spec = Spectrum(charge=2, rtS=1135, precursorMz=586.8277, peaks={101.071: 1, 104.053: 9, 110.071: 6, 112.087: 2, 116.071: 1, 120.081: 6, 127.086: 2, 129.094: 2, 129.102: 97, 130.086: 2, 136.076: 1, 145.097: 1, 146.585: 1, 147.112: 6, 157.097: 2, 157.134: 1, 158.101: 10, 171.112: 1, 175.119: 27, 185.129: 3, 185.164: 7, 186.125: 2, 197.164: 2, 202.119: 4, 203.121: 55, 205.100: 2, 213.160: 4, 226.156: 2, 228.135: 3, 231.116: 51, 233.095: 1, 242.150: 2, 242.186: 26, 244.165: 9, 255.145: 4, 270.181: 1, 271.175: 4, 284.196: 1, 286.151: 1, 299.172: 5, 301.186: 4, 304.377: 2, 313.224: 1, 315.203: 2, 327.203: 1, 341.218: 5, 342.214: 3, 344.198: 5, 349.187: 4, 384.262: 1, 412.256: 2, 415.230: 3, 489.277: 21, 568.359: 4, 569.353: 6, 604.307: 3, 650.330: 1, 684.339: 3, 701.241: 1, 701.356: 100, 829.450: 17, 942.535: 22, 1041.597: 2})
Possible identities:
1. MVLKPDNTVR (prob. 0.99)
Monoisotopic mass: 1171.6383 Da | Backbone bonds with an ion: 7 of 9 | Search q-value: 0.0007
What each peak is:
y1	175.119
y4	489.277
y5	604.307
y6	701.356
y7	829.450
y7 2+	415.230
y8	942.535
y9	1041.597
b2	231.116
b3	344.198
b5	569.353
y6-NH3	684.339
a2	203.121
int VL-CO	185.164
int VL	213.160
int KP	226.156
int LK	242.186
Imm-M	104.053
Imm-R-NH3	112.087

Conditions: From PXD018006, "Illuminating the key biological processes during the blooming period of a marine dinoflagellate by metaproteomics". The sample material stems from Prorocentrum donghaiense. Sample details: material: cells (field phytoplankton); setting: coastal sea, dinoflagellate bloom area; extract: tryptic peptides, high-pH reversed-phase fraction. Protease: trypsin. Fragmentation by HCD; spectra measured on Q Exactive HF.